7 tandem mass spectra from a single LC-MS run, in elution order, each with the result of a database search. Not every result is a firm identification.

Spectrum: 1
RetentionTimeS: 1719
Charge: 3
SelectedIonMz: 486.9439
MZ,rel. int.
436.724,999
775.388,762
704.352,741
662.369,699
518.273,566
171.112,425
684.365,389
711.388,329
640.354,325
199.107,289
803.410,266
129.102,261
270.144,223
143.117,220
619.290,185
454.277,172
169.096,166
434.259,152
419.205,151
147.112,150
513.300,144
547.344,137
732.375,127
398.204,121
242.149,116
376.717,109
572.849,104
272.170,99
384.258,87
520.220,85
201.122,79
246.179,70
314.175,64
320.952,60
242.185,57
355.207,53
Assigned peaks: 147.112 -> y1 | 246.179 -> y2 | 434.259 -> y4 | 547.344 -> y5 | 662.369 -> y6 | 242.185 -> b2 | 384.258 -> b4 | 513.300 -> b5 | 314.175 -> b6++ | 684.365 -> b7 | 129.102 -> y1-H2O
Sequence: KLAAENGIDLSTVK - 0.99
PTMs: none | Molecular formula: C63H111N17O22 | Theoretical neutral mass: 1457.8090 Da | Matched intensity: 25% | Protein: Dihydrolipoamide acetyltransferase component of pyruvate dehydrogenase complex (sucB, I7GD73) | Order not shown by the fragments: K1-L2, S11-T12
Apparently also in the isolation window: TPAWVM(ox)PR [z=2] - 199.107 -> b2 | 270.144 -> b3 | 272.170 -> y2 | 419.205 -> y3 | 518.273 -> y4 | 704.352 -> y5 | 775.388 -> y6

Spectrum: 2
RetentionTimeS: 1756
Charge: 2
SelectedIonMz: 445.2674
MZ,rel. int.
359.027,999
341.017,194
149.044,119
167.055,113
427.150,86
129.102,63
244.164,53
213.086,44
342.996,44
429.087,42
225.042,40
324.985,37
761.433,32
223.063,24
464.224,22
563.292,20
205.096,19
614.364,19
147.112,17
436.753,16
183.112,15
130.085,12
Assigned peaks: 147.112 -> y1 | 244.164 -> y2 | 614.364 -> y5 | 761.433 -> y6 | 129.102 -> y1-H2O | 130.085 -> y1-NH3 | 436.753 -> precursor-NH3++
Sequence: KFLWAPK - 0.90
PTMs: none | Molecular formula: C46H68N10O8 | Theoretical neutral mass: 888.5222 Da | Matched intensity: 10% | Protein: Cholesterol oxidase (MSMEG_1604, A0QSU5) | Order not shown by the fragments: L3-A5

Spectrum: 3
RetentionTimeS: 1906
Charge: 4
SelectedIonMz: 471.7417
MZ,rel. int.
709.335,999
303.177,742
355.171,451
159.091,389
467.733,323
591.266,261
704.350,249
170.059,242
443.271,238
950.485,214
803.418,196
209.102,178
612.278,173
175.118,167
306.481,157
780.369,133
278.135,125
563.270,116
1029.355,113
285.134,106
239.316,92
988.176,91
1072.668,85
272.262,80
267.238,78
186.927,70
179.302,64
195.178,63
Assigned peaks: 175.118 -> y1 | 303.177 -> y2 | 278.135 -> y4++ | 612.278 -> y5 | 709.335 -> y6 | 355.171 -> y6++ | 780.369 -> y7 | 306.481 -> y8+++ | 591.266 -> b5-NH3 | 704.350 -> b6-NH3 | 803.418 -> b7-NH3 | 950.485 -> b8-NH3 | 209.102 -> int. HA | 285.134 -> int. FH | 159.091 -> imm(W)
Sequence: WGLNHLVFHAPGHDQR - 0.90
PTMs: none | Molecular formula: C86H122N28O21 | Theoretical neutral mass: 1882.9339 Da | Matched intensity: 73% | Protein: F420-dependent glucose-6-phosphate dehydrogenase (fgd, A0QQJ4) | Order not shown by the fragments: W1-F8, H13-D14

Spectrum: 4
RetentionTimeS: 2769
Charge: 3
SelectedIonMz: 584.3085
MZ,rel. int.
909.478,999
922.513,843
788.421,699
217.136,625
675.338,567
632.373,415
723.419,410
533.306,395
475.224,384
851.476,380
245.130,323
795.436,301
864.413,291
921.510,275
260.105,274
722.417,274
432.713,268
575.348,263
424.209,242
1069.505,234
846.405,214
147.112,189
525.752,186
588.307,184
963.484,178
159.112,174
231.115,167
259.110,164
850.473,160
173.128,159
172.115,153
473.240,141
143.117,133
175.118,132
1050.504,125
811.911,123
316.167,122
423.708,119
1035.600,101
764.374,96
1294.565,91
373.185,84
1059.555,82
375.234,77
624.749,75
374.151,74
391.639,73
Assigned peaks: 175.118 -> y1 | 475.224 -> y4 | 588.307 -> y5 | 675.338 -> y6 | 788.421 -> y7 | 864.413 -> b7 | 432.713 -> b7++ | 963.484 -> b8 | 373.185 -> b6-H2O++ | 846.405 -> b7-H2O | 423.708 -> b7-H2O++ | 473.240 -> b8-H2O++
Sequence: RYDLTNTVLSLGQDR - 0.90
PTMs: none | Molecular formula: C74H123N23O26 | Theoretical neutral mass: 1749.9010 Da | Matched intensity: 27% | Protein: Demethylmenaquinone methyltransferase (menG, A0QRH1) | Order not shown by the fragments: R1-T7, G12-D14
Apparently also in the isolation window: VC(cam)NYVSWIK [z=2] - 147.112 -> y1 | 260.105 -> b2 | 533.306 -> y4 | 632.373 -> y5 | 795.436 -> y6 | 909.478 -> y7 | 1069.505 -> y8

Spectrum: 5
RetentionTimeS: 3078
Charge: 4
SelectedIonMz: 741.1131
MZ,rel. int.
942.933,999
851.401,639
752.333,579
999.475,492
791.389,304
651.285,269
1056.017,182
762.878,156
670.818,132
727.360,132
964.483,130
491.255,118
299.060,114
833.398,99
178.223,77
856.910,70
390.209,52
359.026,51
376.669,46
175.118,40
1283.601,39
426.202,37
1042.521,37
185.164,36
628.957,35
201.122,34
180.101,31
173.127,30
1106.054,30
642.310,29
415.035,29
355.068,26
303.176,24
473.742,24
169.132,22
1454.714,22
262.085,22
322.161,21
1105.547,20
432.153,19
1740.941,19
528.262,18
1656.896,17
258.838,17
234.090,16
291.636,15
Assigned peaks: 175.118 -> y1 | 303.176 -> y2 | 390.209 -> y3 | 491.255 -> y4 | 651.285 -> y5 | 752.333 -> y6 | 376.669 -> y6++ | 851.401 -> y7 | 426.202 -> y7++ | 964.483 -> y8 | 1283.601 -> b13 | 642.310 -> b13++ | 670.818 -> b14++ | 727.360 -> b15++ | 762.878 -> b16++ | 791.389 -> b17++ | 856.910 -> b18++ | 942.933 -> b20++ | 628.957 -> b20+++ | 999.475 -> b21++ | 1056.017 -> b22++ | 1105.547 -> b23++ | 833.398 -> y7-H2O | 473.742 -> y8-H2O++ | 173.127 -> int. VT-CO | 201.122 -> int. VT | 234.090 -> int. TC(cam)-CO | 262.085 -> int. TC(cam) | 1106.054 -> b23++ 13C
Sequence: LGEAAGGHRDTFAGLAGMGDLIVTC(cam)TSQR - 0.98
PTMs: carbamidomethylation on C25 | Molecular formula: C123H201N39O42S2 | Theoretical neutral mass: 2960.4233 Da | Matched intensity: 89% | Protein: Glycerol-3-phosphate dehydrogenase [NAD(P)+] (gpsA, A0QRJ6) | Order not shown by the fragments: L1-A13, G19-D20

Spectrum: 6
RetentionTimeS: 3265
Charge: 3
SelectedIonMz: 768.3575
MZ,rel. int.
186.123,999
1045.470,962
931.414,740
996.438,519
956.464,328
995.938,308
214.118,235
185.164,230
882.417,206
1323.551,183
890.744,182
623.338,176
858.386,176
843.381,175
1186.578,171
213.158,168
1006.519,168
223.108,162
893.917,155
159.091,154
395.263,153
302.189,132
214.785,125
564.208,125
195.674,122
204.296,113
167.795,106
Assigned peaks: 882.417 -> y7 | 931.414 -> y16++ | 995.938 -> y17++ | 1045.470 -> y18++ | 214.118 -> b2 | 186.123 -> a2 | 996.438 -> y17++ 13C
Sequence: NVVEFGNRDGAFDDLANYMR - 0.60

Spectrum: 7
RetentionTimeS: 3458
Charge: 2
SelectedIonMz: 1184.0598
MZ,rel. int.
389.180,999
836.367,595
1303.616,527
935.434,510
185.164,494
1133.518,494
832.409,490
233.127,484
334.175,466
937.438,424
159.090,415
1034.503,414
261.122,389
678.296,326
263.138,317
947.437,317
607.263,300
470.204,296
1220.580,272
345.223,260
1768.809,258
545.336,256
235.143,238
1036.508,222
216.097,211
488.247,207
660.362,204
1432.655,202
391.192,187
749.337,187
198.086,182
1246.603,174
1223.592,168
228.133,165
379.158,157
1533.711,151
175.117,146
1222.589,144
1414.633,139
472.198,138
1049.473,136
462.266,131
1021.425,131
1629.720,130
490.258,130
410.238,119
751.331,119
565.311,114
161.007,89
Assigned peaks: 175.117 -> y1 | 345.223 -> y3 | 545.336 -> y5 | 660.362 -> y6 | 832.409 -> y8 | 947.437 -> y9 | 1133.518 -> y10 | 1246.603 -> y11 | 1303.616 -> y12 | 1432.655 -> y13 | 1533.711 -> y14 | 263.138 -> b2 | 334.175 -> b3 | 935.434 -> b9 | 1414.633 -> y13-H2O | 235.143 -> a2 | 159.090 -> imm(W)
Sequence: YVALGDSQTEGLWDGDDTVGLR - 0.99
PTMs: none | Molecular formula: C102H155N27O38 | Theoretical neutral mass: 2366.1026 Da | Matched intensity: 39% | Protein: Lipolytic enzyme, G-D-S-L (MSMEI_3594, I7G3D5) | Order not shown by the fragments: Y1-V2, L4-Q8, G15-D16, T18-V19, G20-L21

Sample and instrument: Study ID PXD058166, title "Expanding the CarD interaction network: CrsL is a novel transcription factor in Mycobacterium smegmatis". Sample organism: Mycolicibacterium smegmatis. Sample details: material: cells; genotype: ApeB-FLAG; treatment: anhydrotetracycline induction; dose: 10 ng/mL anhydrotetracycline; time: stationary phase (24 h); medium: Middlebrook 7H9 with 0.2% glycerol and 0.05% Tween 80; extract: anti-FLAG immunoprecipitation eluate. Proteolytic enzyme: trypsin. Instrument used: Orbitrap Fusion Lumos. Fragmentation used: HCD.